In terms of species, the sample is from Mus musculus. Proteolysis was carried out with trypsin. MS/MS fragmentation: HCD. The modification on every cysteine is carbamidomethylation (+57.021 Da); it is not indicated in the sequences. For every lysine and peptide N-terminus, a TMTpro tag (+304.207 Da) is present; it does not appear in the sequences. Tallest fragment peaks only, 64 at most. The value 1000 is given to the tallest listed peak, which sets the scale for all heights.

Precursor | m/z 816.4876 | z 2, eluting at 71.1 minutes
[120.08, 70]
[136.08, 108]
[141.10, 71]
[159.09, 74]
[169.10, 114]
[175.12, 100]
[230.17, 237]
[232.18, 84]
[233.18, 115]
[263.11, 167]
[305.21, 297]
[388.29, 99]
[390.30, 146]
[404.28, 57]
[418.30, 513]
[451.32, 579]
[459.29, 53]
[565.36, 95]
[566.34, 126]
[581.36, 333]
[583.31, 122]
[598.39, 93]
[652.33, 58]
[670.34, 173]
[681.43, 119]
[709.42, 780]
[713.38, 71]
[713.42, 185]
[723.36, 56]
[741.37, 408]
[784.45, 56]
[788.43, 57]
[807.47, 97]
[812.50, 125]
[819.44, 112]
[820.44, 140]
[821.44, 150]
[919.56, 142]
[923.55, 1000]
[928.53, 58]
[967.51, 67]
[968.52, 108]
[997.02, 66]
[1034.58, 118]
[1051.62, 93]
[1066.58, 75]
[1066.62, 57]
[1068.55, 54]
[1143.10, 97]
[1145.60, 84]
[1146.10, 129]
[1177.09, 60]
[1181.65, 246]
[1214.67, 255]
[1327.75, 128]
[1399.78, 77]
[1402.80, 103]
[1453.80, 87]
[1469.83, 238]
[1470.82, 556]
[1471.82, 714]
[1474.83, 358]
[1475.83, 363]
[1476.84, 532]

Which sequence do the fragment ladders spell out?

Precursor m/z = 816.4876, charge = 2+, neutral mass = 1630.961 Da.

y fragments, read from the C-terminus, starting with one water and one proton (19.018):
y1 451.32: +432.30 = K(+304.21)
y2 566.34: +115.02 = D
y3 713.42: +147.08 = F
y5 923.55: +210.13 = possibly L/I + P (order not shown)
y6 1051.62: +128.07 = Q
y7 1214.67: +163.05 = Y
From the end of the y ladder to the whole peptide (MH+): 417.30 = L/I with the terminal +304.21

b series read N-terminus first; origin at a proton (1.007):
b1 418.30: +417.29 = L/I with the terminal +304.21
b2 581.36: +163.06 = Y
b3 709.42: +128.06 = Q
b5 919.56: +210.14 = possibly L/I + P (order not shown)
b6 1066.62: +147.06 = F
b7 1181.65: +115.03 = D
Delta mass, final b ion to full peptide (MH+ minus water): 432.31 = K(+304.21)

Combined: LYQ[210.14 Da]FDK. These steps give only the mass of each gap. Mass does not tell L from I, so L stands for either.

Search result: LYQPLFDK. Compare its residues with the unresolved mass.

PL accounts for the 210.14 gap (calc. 210.137).
Peptide mass: 1630.958 Da (calculated).

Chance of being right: 99%
Fragment annotation:
120.08,imm. F
136.08,imm. Y
305.21,intact tag
390.30,a1
418.30,b1
451.32,y1
566.34,y2
581.36,b2
681.43,a3
709.42,b3
713.42,y3
919.56,b5
923.55,y5
1034.58,y6-NH3
1051.62,y6
1066.62,b6
1181.65,b7
1214.67,y7